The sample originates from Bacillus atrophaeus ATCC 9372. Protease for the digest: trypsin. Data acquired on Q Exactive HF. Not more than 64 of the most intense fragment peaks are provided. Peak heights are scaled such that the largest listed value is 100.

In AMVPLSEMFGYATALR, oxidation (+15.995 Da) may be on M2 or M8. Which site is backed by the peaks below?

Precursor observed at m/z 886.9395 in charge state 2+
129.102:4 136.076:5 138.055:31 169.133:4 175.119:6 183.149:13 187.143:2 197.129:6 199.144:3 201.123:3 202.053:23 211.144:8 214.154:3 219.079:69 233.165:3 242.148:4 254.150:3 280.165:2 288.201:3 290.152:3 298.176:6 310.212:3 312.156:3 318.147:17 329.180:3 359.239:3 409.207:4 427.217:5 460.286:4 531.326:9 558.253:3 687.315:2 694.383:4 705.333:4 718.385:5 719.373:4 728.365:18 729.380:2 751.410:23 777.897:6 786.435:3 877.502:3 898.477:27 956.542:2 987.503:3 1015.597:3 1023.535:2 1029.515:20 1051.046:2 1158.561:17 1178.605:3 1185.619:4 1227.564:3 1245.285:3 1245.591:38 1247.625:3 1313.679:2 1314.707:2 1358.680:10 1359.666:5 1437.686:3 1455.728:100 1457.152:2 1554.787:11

Localization to M2 is in line with b2 at 219.079, y11 at 1245.591 and y13 at 1455.728; localization to M8 is not. Site: M2. Peptide: AM[+15.9949]VPLSEMFGYATALR.

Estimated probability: 99%
Fragment annotation:
- immonium Y, 136.08
- VP-CO internal, 169.13
- y1, 175.12
- PL-CO internal, 183.15
- VP internal, 197.13
- LS internal, 201.12
- PL internal, 211.14
- b2, 219.08
- b3-CH4SO, 254.15
- PLS-H2O internal, 280.17
- y2, 288.20
- a3, 290.15
- PLS internal, 298.18
- VPL internal, 310.21
- b3, 318.15
- y3, 359.24
- PLSE internal, 427.22
- y4, 460.29
- y5, 531.33
- y6, 694.38
- y13^2+, 728.37
- y7, 751.41
- y14^2+, 777.90
- y8, 898.48
- y9, 1029.52
- y10, 1158.56
- y11-H2O, 1227.56
- y11, 1245.59
- y12, 1358.68
- y13, 1455.73
- y14, 1554.79